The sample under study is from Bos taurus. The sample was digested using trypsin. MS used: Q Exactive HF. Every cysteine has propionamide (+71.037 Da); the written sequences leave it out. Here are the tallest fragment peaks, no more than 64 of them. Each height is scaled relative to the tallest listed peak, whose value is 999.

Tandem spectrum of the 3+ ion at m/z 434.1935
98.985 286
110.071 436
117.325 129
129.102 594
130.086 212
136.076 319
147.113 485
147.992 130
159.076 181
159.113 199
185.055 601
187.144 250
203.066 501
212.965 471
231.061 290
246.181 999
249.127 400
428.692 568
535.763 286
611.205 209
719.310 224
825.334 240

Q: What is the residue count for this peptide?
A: Length: 11 residues.

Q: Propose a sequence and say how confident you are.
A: DDTIHENDDVK (firm, 99%)

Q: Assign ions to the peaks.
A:
- 110.07: imm. H
- 129.10: y1-H2O
- 130.09: y1-NH3
- 147.11: y1
- 203.07: a2
- 231.06: b2
- 246.18: y2
- 428.69: y7++
- 535.76: y9++
- 825.33: b7

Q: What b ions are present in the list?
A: b2 and b7.